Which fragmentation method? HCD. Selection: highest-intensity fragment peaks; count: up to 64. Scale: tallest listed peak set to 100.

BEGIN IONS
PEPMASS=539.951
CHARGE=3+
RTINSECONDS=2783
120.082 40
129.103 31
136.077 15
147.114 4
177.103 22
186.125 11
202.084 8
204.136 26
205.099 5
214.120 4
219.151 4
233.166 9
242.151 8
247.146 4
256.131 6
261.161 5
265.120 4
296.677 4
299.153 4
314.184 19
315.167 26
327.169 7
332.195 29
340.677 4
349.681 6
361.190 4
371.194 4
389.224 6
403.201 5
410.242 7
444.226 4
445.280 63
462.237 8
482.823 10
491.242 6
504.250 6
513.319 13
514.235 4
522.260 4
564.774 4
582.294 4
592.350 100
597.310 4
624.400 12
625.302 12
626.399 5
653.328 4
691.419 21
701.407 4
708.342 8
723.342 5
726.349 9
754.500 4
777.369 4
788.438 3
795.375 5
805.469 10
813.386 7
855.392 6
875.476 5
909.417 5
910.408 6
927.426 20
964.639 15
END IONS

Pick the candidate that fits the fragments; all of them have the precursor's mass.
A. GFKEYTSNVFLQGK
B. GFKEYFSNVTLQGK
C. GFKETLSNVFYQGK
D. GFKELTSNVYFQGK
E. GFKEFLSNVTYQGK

A - GFKEYTSNVFLQGK.

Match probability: 99%
Interpreted peaks: 120.082 = imm. F, 129.103 = y1-H2O, 136.077 = imm. Y, 147.114 = y1, 177.103 = a2, 186.125 = y2-H2O, 202.084 = int(SN), 204.136 = y2, 205.099 = b2, 214.120 = int(NV), 219.151 = int(VF-CO), 233.166 = int(FL-CO), 242.151 = int(LQ), 247.146 = int(VF), 261.161 = int(FL), 265.120 = int(YT), 296.677 = y5++, 314.184 = y3-H2O, 315.167 = y3-NH3, 332.195 = y3, 361.190 = int(NVF), 389.224 = int(FLQ), 444.226 = b4-H2O, 445.280 = y4, 462.237 = b4, 522.260 = int(KEYT), 592.350 = y5, 597.310 = a5, 625.302 = b5, 691.419 = y6, 708.342 = b6-H2O, 726.349 = b6, 788.438 = y7-NH3, 795.375 = b7-H2O, 805.469 = y7, 813.386 = b7, 875.476 = y8-NH3, 909.417 = b8-H2O, 910.408 = b8-NH3, 927.426 = b8